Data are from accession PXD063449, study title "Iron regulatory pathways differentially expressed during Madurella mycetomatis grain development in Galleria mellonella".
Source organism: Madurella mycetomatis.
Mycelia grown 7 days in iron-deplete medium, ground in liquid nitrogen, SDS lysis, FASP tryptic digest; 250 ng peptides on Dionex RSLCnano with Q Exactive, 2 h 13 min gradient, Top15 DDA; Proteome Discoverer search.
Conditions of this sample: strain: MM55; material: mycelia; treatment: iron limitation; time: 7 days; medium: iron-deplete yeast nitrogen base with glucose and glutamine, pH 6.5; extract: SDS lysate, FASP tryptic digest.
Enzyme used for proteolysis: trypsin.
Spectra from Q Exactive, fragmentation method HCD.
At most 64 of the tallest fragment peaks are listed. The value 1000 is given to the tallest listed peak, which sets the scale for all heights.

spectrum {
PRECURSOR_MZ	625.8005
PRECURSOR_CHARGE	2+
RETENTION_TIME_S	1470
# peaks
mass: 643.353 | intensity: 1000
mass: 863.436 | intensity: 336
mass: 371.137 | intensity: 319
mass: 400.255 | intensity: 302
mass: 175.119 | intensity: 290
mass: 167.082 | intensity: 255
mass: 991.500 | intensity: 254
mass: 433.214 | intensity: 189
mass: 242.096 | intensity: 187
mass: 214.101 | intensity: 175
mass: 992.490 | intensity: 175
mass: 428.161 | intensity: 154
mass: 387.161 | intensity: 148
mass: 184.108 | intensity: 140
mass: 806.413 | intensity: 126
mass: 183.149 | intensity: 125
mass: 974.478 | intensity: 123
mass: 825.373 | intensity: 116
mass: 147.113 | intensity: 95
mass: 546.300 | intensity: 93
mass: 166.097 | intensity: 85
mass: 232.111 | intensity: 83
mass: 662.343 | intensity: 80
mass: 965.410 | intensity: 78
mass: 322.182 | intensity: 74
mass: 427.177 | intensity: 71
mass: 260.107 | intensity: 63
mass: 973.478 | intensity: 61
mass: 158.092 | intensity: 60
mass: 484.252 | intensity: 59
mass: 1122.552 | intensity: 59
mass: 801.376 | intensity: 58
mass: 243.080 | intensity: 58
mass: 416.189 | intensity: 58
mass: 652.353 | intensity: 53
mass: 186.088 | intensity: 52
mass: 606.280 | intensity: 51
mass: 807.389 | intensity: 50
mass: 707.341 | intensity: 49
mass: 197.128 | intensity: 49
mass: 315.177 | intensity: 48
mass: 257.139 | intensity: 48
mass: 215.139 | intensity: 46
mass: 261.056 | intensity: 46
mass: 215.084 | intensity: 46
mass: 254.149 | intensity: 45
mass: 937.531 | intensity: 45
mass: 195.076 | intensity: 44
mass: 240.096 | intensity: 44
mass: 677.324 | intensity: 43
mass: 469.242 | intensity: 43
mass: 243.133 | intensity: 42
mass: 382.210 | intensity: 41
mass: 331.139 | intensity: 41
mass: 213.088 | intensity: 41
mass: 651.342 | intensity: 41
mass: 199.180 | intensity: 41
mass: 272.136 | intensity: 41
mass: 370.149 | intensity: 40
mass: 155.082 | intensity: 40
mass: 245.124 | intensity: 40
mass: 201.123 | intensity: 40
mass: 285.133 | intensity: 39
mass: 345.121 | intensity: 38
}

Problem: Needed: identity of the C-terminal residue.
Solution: R, that is, arginine.

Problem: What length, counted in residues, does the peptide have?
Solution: 11 residues.

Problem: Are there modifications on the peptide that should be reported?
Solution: No, none to report.

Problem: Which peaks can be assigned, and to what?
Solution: 175.12: y1 | 433.21: y4 | 546.30: y5 | 643.35: y6 | 322.18: y6^2+ | 806.41: y7 | 863.44: y8 | 991.50: y9 | 1122.55: y10 | 260.11: b2 | 158.09: y1-NH3 | 245.12: y2-NH3 | 416.19: y4-NH3 | 973.48: y9-H2O | 974.48: y9-NH3 | 242.10: b2-H2O | 243.08: b2-NH3 | 370.15: b3-H2O | 371.14: b3-NH3 | 427.18: b4-H2O | 428.16: b4-NH3 | 801.38: b7-NH3 | 232.11: a2 | 186.09: int QG | 382.21: int PIGN | 469.24: int PIGNS

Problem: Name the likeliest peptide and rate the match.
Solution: QMQGYPIGNSR (confidence 0.99)

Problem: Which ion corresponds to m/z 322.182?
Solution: The ion at m/z 322.182 is y6^2+, corresponding to the last 6 residues (PIGNSR), charge 2+.

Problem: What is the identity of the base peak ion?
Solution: At m/z 643.353 the ion is y6, which denotes the last 6 residues (PIGNSR), charge 1+.

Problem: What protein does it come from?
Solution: RNA-binding post-transcriptional regulator csx1 (MMYC01_208292, A0A175VX04), residues 322 to 332.

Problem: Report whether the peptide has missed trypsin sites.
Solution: It has none.